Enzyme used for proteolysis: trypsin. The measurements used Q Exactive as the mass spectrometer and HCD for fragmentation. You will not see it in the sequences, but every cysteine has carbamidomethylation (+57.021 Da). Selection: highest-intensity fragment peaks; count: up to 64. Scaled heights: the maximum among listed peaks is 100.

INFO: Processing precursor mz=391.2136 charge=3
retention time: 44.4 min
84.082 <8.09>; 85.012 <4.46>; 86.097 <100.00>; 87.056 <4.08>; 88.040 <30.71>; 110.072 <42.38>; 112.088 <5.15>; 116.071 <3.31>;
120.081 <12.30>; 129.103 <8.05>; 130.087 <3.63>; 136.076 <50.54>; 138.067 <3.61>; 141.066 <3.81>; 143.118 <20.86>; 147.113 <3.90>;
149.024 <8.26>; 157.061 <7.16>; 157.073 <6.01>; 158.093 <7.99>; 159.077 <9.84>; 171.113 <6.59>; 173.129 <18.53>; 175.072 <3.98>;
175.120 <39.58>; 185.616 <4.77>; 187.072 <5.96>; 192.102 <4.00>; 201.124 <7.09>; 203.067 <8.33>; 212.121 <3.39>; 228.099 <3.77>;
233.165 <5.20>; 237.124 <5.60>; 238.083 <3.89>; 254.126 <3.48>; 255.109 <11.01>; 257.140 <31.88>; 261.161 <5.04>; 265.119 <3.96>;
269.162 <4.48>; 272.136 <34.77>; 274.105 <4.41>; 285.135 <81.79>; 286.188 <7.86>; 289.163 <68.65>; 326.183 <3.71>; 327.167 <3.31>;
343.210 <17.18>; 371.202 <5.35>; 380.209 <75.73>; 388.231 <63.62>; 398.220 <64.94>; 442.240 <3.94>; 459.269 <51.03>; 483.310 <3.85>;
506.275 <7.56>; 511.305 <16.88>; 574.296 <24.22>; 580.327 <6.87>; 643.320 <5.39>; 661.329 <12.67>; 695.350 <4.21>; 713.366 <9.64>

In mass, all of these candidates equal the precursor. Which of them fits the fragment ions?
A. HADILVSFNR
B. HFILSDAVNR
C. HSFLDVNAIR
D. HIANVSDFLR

HFILSDAVNR, listed as B. The matched b and y ions number 3 for A, 11 for B, 1 for C and 1 for D.

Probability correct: 99%
Ion assignments: 86.097 immonium L/I; 285.135 b2; 380.209 b3-H2O; 289.163 y2; 398.220 b3; 388.231 y3; 459.269 y4; 110.072 immonium H; 175.120 y1; 272.136 y2-NH3; 257.140 a2; 88.040 immonium D; 574.296 y5; 143.118 internal AV-CO; 173.129 internal LS-CO; 511.305 b4; 661.329 y6; 120.081 immonium F; 159.077 internal DA-CO; 713.366 b6; 203.067 internal SD; 158.093 y1-NH3; 201.124 internal LS; 580.327 b5-H2O; 171.113 internal AV; 187.072 internal DA; 643.320 y6-H2O; 371.202 y3-NH3; 233.165 internal FI-CO; 112.088 immonium R-NH3; 261.161 internal FI; 274.105 internal SDA; 695.350 b6-H2O; 87.056 immonium N; 175.072 internal SD-CO; 442.240 b8++; 483.310 a4